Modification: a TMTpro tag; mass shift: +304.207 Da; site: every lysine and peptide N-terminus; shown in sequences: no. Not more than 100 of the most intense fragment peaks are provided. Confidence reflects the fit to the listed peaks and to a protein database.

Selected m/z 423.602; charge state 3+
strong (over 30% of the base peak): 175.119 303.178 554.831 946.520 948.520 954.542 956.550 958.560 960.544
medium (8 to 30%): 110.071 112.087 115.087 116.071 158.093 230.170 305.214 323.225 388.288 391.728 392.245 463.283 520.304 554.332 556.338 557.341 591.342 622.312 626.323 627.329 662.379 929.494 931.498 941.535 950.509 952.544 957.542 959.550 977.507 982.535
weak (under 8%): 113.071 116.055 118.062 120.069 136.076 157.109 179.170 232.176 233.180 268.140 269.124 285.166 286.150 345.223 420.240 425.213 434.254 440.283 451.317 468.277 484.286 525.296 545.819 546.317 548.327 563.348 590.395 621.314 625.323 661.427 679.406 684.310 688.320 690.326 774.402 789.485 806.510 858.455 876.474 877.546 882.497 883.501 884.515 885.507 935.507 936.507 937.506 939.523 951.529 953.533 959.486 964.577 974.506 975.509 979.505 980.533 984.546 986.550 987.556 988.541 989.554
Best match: SAGAAKR, firm
Elemental formula: C42[13C]14H99N13[15N]4O15 | Calculated mass: 1267.7858 Da | Explained intensity: 23% | Observed mass: 1267.784 Da | Stretches of unproven order: none
Annotation: [(112.087, "immonium R-NH3"), (157.109, "y1-H2O"), (158.093, "y1-NH3"), (175.119, "y1"), (305.214, "tag ion"), (392.245, "b1"), (463.283, "b2"), (520.304, "b3"), (563.348, "a4"), (590.395, "y2-NH3"), (591.342, "b4"), (661.427, "y3-NH3"), (662.379, "b5"), (789.485, "y5-NH3"), (806.510, "y5"), (877.546, "y6")]

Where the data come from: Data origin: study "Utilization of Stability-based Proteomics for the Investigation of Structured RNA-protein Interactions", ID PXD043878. Biological source: Homo sapiens. Experimental condition: strain: LNCaP; material: nuclear lysate. Peptides were generated by digestion with trypsin. The mass spectrometer used was Orbitrap Exploris 480, with HCD as the fragmentation method.